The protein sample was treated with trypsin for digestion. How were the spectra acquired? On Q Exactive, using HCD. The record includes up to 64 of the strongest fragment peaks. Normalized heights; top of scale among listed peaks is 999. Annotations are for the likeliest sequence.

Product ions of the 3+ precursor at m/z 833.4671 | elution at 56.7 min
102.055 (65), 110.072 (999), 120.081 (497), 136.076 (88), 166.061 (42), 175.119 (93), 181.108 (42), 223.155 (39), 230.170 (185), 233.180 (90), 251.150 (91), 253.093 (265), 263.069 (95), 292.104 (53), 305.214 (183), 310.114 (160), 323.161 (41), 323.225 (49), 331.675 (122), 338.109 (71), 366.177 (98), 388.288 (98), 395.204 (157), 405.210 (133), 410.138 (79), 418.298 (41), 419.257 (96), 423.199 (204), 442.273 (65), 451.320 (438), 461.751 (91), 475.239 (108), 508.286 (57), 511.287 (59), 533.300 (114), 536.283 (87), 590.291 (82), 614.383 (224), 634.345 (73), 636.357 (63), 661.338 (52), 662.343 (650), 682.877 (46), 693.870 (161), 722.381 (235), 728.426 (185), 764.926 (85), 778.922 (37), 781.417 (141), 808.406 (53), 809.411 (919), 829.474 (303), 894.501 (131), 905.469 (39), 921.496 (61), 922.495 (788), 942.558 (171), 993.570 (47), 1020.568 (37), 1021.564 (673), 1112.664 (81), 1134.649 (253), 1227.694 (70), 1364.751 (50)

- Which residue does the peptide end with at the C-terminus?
  K (lysine).

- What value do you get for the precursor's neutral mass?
  2497.379 Da, i.e. (m/z − 1.00728) × 3.

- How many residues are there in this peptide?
  It contains 16 residues.

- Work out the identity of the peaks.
  451.320: y1 +K[+304.2071]; 614.383: y2 +Y; 728.426: y3 +N; 829.474: y4 +T; 942.558: y5 +I; 1112.664: y7 +GI; 1227.694: y8 +N[+0.9840]; 1364.751: y9 +H; 682.877: y9²⁺; 419.257: b1 +[+304.2071]-N; 533.300: b2 +N; 662.343: b3 +E; 809.411: b4 +F; 922.495: b5 +I; 1021.564: b6 +V; 1134.649: b7 +I; 636.357: b8²⁺ +H; 693.870: b9²⁺ +N[+0.9840]; 722.381: b10²⁺ +G; 778.922: b11²⁺ +I; 905.469: b5-NH3; 634.345: a3; 781.417: a4; 894.501: a5; 993.570: a6; 223.155: IH-CO internal; 251.150: IH internal; 253.093: HN[+0.9840] internal; 310.114: HN[+0.9840]G internal; 366.177: IHN[+0.9840] internal; 423.199: IHN[+0.9840]G internal; 102.055: Imm-E; 110.072: Imm-H; 120.081: Imm-F; 136.076: Imm-Y; 305.214: cleaved tag

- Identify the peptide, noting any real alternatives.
  [+304.2071]-NNEFIVIHN[+0.9840]GIITNYK[+304.2071]
Probability correct: 0.99

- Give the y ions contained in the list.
  y1, y2, y3, y4, y5, y7, y8 and y9.

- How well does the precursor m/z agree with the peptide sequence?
  The expected m/z is 833.4681, making the error -1.3 ppm.

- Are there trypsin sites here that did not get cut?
  It has none.